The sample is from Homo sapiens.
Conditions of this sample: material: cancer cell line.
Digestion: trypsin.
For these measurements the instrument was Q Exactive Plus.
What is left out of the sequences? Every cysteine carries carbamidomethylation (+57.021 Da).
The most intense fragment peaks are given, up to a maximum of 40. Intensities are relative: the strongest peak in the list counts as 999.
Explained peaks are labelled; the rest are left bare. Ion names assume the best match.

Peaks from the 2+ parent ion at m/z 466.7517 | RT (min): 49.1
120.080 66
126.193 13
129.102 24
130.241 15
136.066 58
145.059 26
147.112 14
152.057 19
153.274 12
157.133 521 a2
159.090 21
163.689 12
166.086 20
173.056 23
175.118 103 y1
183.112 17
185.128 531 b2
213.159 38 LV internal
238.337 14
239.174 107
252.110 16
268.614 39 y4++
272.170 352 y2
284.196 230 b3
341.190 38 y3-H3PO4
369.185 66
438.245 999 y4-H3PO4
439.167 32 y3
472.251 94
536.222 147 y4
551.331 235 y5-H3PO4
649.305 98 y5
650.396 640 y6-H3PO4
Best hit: ALVLPS[Phospho]PR
ID confidence: very strong
Competing matches: none in contention
Modifications: phosphorylation on S6 | Calculated monoisotopic mass: 931.4892 Da | Mass error: -0.4 ppm | Protein match: DNA ligase 1 (LIG1, P18858) | Taxon: Homo sapiens